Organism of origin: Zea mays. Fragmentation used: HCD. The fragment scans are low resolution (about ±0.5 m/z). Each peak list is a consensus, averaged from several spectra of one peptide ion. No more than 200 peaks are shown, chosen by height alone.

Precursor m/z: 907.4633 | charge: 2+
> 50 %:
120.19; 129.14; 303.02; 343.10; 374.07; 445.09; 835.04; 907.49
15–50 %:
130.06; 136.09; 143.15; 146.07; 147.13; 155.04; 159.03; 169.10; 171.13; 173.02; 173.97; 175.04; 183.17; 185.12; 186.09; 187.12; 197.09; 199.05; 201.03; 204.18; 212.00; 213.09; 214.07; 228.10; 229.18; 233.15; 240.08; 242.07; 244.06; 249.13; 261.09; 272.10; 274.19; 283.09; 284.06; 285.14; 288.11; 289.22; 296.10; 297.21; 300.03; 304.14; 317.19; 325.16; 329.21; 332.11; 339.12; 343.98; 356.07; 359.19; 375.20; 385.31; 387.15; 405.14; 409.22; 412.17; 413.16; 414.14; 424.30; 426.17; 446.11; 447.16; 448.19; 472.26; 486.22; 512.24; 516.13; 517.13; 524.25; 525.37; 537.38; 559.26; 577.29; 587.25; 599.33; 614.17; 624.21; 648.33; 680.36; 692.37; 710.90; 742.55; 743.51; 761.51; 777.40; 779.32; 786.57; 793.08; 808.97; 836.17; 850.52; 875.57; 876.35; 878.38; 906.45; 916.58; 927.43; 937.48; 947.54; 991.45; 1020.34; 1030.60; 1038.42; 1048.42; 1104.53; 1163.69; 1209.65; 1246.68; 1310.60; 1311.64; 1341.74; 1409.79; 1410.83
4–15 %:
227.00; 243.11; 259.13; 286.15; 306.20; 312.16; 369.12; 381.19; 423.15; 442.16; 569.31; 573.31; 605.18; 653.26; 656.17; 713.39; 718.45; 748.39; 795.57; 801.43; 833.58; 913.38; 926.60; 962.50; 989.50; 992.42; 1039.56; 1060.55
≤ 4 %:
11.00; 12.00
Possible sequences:
* VGFTVM(+15.99)DTWLAYAPVK 99%
Molecular formula: C86H128N18O23S
Matched intensity: 22%
Bonds covered: 11 of 15
Annotation: 147.13 y1 +K; 343.10 y3 +PV; 414.14 y4 +A; 577.29 y5 +Y; 648.33 y6 +A; 761.51 y7 +L; 947.54 y8 +W; 1163.69 y10 +DT; 1310.60 y11 +M(+15.99); 1409.79 y12 +V; 304.14 b3 +VGF; 405.14 b4 +T; 228.10 y2-H2O; 325.16 y3-H2O; 559.26 y5-H2O; 387.15 b4-H2O; 486.22 b5-H2O; 748.39 b7-H2O; 129.14 a2 or y1-H2O; 120.19 imm. F; 136.09 imm. Y; 159.03 imm. W; 1311.64 y11 iso1; 1410.83 y12 iso1